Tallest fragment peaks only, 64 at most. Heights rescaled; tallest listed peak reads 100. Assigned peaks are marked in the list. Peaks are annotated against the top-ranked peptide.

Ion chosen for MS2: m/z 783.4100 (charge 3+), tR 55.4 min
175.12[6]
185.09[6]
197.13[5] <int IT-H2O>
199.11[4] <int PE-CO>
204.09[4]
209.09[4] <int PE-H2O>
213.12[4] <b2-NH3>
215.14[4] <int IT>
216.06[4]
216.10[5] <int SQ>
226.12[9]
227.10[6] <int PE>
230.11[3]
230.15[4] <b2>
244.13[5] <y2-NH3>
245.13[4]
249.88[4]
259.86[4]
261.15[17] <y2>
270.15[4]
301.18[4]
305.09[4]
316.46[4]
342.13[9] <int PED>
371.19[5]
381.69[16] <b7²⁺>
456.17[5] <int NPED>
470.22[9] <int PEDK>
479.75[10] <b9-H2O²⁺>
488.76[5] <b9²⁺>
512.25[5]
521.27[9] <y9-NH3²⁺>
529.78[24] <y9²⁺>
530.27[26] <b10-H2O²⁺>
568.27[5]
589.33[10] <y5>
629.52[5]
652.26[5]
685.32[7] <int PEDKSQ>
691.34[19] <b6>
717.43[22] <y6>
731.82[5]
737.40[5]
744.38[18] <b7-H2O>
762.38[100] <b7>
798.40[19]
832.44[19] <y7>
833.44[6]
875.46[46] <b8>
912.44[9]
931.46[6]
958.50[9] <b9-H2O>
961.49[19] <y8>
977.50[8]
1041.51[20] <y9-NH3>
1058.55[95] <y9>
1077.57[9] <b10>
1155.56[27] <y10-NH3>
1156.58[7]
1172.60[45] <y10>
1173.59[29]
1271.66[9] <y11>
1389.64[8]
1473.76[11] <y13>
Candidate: KTC(+57.02)TSLAITTVNPEDKSQLNK [0.99]
Calculated mass: 2347.2053 Da
Bond coverage: 13 of 20
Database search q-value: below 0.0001
From protein: 60S ribosomal protein L7a (MEDL_62980, A0A8S3V1V0)
Precursor neutral mass: 2347.208 Da

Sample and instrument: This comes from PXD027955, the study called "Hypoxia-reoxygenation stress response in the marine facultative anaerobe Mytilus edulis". The material is from Mytilus edulis. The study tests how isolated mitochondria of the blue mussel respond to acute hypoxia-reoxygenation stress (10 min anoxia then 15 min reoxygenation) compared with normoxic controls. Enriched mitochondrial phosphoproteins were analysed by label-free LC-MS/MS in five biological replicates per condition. Recorded for this sample: material: digestive gland mitochondria; extract: phosphoprotein enrichment; treatment: hypoxia-reoxygenation (10 min anoxia, 15 min reoxygenation). Digestion enzyme: trypsin. Spectra were acquired on Q Exactive.